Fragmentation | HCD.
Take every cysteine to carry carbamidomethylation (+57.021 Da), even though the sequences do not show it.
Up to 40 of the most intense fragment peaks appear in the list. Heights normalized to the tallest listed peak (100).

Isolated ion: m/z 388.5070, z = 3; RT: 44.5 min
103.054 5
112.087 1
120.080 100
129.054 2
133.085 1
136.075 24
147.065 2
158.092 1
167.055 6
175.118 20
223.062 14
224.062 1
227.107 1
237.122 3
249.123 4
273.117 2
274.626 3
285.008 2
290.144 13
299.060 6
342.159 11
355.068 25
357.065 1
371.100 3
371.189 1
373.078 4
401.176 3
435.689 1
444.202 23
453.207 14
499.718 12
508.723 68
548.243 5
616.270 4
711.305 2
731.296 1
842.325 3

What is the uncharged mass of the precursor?
1162.499 Da [(m/z − 1.00728) × 3].

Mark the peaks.
112.09 = R-NH3 immonium, 120.08 = F immonium, 136.08 = Y immonium, 158.09 = y1-NH3, 175.12 = y1, 227.11 = y3(2+), 249.12 = a2, 273.12 = y2-NH3, 274.63 = b4(2+), 290.14 = y2, 401.18 = internal Q(+0.98)RD, 435.69 = y6-NH3(2+), 444.20 = y6(2+), 453.21 = y3, 499.72 = y7-H2O(2+), 508.72 = y7(2+), 548.24 = b4, 616.27 = y4, 711.31 = b5, 731.30 = y5

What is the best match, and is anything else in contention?
* FQ(+0.98)RDYYDR (confidence 0.99)

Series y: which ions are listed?
y1, y2, y3, y4, y5, y6 and y7.

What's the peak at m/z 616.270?
The peak at m/z 616.270 is assigned to y4, which represents the last 4 residues (YYDR), charge 1+.